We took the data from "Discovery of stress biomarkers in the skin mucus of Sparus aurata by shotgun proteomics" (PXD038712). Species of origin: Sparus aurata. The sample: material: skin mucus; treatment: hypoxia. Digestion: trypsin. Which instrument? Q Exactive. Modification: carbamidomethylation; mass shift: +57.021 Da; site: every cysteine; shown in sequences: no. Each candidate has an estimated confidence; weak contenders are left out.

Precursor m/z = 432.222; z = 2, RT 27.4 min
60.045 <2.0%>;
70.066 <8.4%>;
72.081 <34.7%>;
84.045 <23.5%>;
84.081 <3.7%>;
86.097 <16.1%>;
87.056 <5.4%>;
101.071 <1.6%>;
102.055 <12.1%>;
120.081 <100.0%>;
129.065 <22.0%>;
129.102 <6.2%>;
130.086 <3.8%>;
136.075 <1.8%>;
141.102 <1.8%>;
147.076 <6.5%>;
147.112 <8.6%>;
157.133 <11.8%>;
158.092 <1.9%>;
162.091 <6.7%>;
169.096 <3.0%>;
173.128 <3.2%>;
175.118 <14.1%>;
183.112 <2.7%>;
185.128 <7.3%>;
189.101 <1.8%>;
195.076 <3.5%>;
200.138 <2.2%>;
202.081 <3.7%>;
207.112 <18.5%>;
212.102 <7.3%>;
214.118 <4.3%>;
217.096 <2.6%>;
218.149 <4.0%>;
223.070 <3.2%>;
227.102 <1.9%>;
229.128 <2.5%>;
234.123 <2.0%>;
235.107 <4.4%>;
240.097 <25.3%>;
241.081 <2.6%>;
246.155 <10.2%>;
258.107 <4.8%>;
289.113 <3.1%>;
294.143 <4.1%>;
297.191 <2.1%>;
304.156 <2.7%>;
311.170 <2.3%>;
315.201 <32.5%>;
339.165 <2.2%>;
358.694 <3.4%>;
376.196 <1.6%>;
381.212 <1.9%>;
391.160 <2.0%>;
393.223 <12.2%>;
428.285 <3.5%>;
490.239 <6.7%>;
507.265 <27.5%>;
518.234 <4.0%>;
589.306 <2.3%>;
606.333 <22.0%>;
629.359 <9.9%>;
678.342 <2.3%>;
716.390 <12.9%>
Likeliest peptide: EQVNFAR [0.99]
Calculated mass: 862.4297 Da
Intensity explained: 55%
Backbone bonds with an ion: 5 of 6
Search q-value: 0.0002
Protein match: Echotoxin-2-like (LOC115571285, A0A671XIL3)
Position in protein: 131-137
Measured neutral mass: 862.429 Da
Marked peaks: [(175.12, "y1"), (246.16, "y2"), (393.22, "y3"), (507.27, "y4"), (606.33, "y5"), (258.11, "b2"), (158.09, "y1-NH3"), (229.13, "y2-NH3"), (376.20, "y3-NH3"), (490.24, "y4-NH3"), (589.31, "y5-NH3"), (240.10, "b2-H2O"), (241.08, "b2-NH3"), (339.17, "b3-H2O"), (102.06, "a1"), (214.12, "internal VN"), (72.08, "Imm-V"), (84.05, "Imm-E-H2O"), (87.06, "Imm-N"), (101.07, "Imm-Q"), (120.08, "Imm-F")]